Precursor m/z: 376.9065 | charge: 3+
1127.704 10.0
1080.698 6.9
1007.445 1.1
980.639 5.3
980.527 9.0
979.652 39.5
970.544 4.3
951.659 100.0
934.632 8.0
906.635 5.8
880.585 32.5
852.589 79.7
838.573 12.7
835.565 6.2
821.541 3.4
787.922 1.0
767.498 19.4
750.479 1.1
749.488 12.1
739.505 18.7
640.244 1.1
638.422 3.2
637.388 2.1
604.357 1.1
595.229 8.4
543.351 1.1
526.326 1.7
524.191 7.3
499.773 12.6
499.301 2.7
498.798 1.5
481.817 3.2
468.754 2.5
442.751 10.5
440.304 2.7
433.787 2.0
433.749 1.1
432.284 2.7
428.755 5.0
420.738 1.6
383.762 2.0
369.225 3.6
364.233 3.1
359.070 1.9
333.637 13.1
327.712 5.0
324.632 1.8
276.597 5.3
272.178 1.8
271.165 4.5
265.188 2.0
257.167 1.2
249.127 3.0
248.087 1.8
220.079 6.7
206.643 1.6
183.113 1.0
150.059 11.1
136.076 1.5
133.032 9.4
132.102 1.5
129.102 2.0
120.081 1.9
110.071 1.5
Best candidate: RVRNKLIVM, probability 0.99
Modifications: none; Share of listed intensity explained: 63%; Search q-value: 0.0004; Protein: Transcription elongation factor A protein-like 9 (TCEAL9, Q9UHQ7)
Ion assignments:
1127.704 10.0 n/a
1080.698 6.9 n/a
1007.445 1.1 n/a
980.639 5.3 n/a
980.527 9.0 n/a
979.652 39.5 b8
970.544 4.3 n/a
951.659 100.0 a8
934.632 8.0 n/a
906.635 5.8 n/a
880.585 32.5 b7
852.589 79.7 a7
838.573 12.7 n/a
835.565 6.2 n/a
821.541 3.4 n/a
787.922 1.0 n/a
767.498 19.4 b6
750.479 1.1 b6-NH3
749.488 12.1 b6-H2O
739.505 18.7 a6
640.244 1.1 n/a
638.422 3.2 n/a
637.388 2.1 b5-NH3
604.357 1.1 n/a
595.229 8.4 n/a
543.351 1.1 n/a
526.326 1.7 b4
524.191 7.3 n/a
499.773 12.6 n/a
499.301 2.7 n/a
498.798 1.5 n/a
481.817 3.2 b8-NH3^2
468.754 2.5 n/a
442.751 10.5 n/a
440.304 2.7 n/a
433.787 2.0 n/a
433.749 1.1 n/a
432.284 2.7 b7-NH3^2
428.755 5.0 y7-NH3^2
420.738 1.6 n/a
383.762 2.0 n/a
369.225 3.6 n/a
364.233 3.1 n/a
359.070 1.9 n/a
333.637 13.1 n/a
327.712 5.0 b5^2
324.632 1.8 n/a
276.597 5.3 n/a
272.178 1.8 n/a
271.165 4.5 n/a
265.188 2.0 n/a
257.167 1.2 n/a
249.127 3.0 y2
248.087 1.8 n/a
220.079 6.7 n/a
206.643 1.6 b3^2
183.113 1.0 n/a
150.059 11.1 y1
136.076 1.5 n/a
133.032 9.4 n/a
132.102 1.5 n/a
129.102 2.0 n/a
120.081 1.9 b2-NH3^2
110.071 1.5 n/a

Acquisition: This one is from Homo sapiens. Sample details: material: primary tumor tissue (colon); clinical group: colorectal adenocarcinoma; extract: HLA class I peptides (W6/32 immunoprecipitation). Protease: none. Recorded on Orbitrap Ascend.